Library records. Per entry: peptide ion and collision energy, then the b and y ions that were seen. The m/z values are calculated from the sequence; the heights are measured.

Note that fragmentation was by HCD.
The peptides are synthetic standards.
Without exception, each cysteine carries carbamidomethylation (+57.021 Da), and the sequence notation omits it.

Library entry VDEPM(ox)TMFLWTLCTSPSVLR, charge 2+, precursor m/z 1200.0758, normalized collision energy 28
175.119 7 y1
215.103 3 b2
288.203 9 y2
344.145 2 b3
387.271 2 y3
474.303 2 y4
571.356 41 y5
588.233 10 b5
658.388 27 y6
689.281 8 b6
759.436 22 y7
820.322 24 b7
919.467 57 y8
967.390 21 b8
1028.507 100 y17^2
1032.551 38 y9
1080.474 22 b9
1093.028 3 y18^2
1133.598 84 y10
1266.553 12 b10
1319.678 84 y11
1367.601 4 b11
1432.762 37 y12
1480.685 2 b12
1579.830 35 y13
1710.871 7 y14
1811.918 4 y15

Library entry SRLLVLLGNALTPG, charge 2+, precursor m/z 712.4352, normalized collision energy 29
173.092 100 y2
274.140 21 y3
398.276 2 b7^2
426.787 1 b8^2
470.309 3 b4
483.808 5 b9^2
519.327 28 b10^2
569.377 7 b5
575.869 3 b11^2
626.393 22 b12^2
682.461 7 b6
795.545 11 b7
852.567 3 b8
966.609 5 b9
1037.647 17 b10
1150.731 20 b11
1251.778 58 b12

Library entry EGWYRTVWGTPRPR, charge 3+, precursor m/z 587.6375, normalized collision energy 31
175.119 58 y1
187.071 9 b2
263.166 36 y4^2
272.172 36 y2
313.690 12 y5^2
342.201 27 y6^2
397.185 9 b6^2
435.241 55 y7^2
446.719 6 b7^2
484.775 24 y8^2
525.326 64 y4
535.299 100 y9^2
539.759 12 b8^2
613.349 12 y10^2
683.395 33 y6
692.315 9 b5
694.881 30 y11^2
745.370 15 b12^2
787.921 12 y12^2
793.363 18 b6
793.897 21 b13^2
816.431 18 y13^2
869.474 15 y7
892.431 55 b7
1078.510 9 b8
1135.532 15 b9
1236.580 6 b10